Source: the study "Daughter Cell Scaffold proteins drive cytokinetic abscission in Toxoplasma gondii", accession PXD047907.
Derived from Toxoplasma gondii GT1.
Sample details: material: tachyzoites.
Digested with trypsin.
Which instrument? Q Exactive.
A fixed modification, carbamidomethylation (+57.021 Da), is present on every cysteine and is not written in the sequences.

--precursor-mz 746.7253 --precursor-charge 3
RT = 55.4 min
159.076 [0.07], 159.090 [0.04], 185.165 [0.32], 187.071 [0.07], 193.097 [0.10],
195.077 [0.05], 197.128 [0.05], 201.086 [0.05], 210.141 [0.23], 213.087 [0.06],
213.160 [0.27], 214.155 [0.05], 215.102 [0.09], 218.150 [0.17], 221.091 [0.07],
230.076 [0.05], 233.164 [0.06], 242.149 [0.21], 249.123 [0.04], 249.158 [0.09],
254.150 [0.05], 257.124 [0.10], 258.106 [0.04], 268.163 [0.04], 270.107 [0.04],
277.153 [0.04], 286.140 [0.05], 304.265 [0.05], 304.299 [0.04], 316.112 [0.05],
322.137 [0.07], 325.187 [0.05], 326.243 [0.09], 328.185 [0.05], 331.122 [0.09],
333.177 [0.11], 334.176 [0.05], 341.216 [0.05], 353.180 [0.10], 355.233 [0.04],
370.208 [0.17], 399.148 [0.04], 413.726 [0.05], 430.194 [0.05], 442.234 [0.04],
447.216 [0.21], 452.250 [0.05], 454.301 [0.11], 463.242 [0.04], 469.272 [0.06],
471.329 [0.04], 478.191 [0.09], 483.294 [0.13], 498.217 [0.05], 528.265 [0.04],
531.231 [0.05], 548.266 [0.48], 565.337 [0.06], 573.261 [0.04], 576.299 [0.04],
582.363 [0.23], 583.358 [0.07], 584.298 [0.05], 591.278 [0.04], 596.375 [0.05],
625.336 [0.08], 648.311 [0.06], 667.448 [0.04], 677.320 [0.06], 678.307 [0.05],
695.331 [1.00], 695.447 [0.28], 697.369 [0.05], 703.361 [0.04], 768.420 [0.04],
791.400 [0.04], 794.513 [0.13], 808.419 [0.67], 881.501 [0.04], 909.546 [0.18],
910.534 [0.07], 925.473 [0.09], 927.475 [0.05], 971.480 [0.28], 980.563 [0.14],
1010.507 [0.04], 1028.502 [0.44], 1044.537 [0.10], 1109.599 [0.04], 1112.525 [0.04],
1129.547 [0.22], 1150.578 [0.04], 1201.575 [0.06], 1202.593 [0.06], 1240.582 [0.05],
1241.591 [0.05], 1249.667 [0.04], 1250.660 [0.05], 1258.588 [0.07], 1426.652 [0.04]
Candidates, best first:
1) VILQQIVDAETGYLFTNDAK, probability 99%
Chemical formula: C101H160N24O33; Calculated mass: 2237.1580 Da; Precursor mass error: -1.7 ppm; Share of listed intensity explained: 76%; Cleavages seen: 17 of 19; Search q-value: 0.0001; Order not shown by the fragments: V1-I2, A19-K20
Assignments:
mz,ion
695.331,y6
808.419,y7
548.266,y5
1028.502,y9
185.165,a2
695.447,b6
971.480,y8
213.160,b2
582.363,b5
1129.547,y10
242.149,internal LQ
447.216,y4
909.546,b8
370.208,internal LQQ
218.150,y2
980.563,b9
483.294,internal ILQQ
794.513,b7
454.301,b4
333.177,y3
257.124,internal QQ
193.097,internal GY-CO
326.243,b3
215.102,internal VD
249.158,internal YL-CO
478.191,internal FTND
331.122,internal TND
1258.588,y11
159.076,internal TG
322.137,internal TGY
187.071,internal DA
221.091,internal GY
677.320,y6-H2O
565.337,b5-NH3
430.194,y4-NH3
316.112,internal DAE
678.307,y6-NH3
531.231,y5-NH3
1250.660,b12-NH3
214.155,internal LQ-CO
328.185,internal IVD
286.140,internal VDA
1241.591,y11-H2O isotope
341.216,internal QIV
334.176,internal GYL
230.076,internal ND
1240.582,y11-H2O
201.086,internal AE
1112.525,y10-NH3
1249.667,b12-H2O
249.123,internal FT
1426.652,y13-H2O
355.233,internal ILQ
277.153,internal YL
667.448,a6
791.400,y7-NH3